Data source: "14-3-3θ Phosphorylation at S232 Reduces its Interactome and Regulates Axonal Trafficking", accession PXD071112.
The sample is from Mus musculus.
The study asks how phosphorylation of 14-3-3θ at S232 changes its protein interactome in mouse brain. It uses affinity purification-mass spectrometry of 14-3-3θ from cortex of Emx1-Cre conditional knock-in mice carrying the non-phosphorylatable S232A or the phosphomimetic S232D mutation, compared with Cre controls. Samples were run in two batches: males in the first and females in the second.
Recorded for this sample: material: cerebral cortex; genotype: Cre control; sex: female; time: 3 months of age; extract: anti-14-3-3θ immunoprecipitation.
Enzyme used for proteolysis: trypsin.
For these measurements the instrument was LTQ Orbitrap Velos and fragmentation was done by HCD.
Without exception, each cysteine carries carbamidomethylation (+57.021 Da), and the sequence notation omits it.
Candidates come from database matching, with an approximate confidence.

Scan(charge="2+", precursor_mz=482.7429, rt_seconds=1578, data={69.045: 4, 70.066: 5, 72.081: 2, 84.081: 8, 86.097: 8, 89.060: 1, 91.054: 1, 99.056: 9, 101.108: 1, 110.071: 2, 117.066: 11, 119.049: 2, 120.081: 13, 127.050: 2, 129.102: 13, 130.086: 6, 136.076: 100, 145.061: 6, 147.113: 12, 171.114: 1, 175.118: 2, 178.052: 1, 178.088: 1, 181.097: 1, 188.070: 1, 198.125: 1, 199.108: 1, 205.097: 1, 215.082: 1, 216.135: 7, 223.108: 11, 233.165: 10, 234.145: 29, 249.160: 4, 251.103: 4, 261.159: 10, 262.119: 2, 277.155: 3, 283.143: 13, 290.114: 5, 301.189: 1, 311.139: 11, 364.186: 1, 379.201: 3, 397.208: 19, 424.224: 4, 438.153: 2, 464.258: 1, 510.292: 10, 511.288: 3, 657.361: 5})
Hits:
1. GSYFIYSK 0.95
Error: +1.1 ppm
Intensity explained: 87%
Bonds covered: 6 of 7
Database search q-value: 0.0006
Measured neutral mass: 963.471 Da
Residues the ladder does not order: G1-S2
Matched peaks: {"84.081": "imm K-NH3", "86.097": "imm L/I", "101.108": "imm K", "117.066": "a2", "120.081": "imm F", "127.050": "b2-H2O", "129.102": "y1-H2O", "130.086": "y1-NH3", "136.076": "imm Y", "145.061": "b2", "147.113": "y1", "216.135": "y2-H2O", "223.108": "internal SY-CO", "233.165": "internal FI-CO", "234.145": "y2", "249.160": "internal IY-CO", "251.103": "internal SY", "261.159": "internal FI", "277.155": "internal IY", "283.143": "internal YF-CO", "290.114": "b3-H2O", "311.139": "internal YF", "364.186": "internal IYS", "379.201": "y3-H2O", "397.208": "y3", "424.224": "internal YFI", "510.292": "y4", "657.361": "y5"}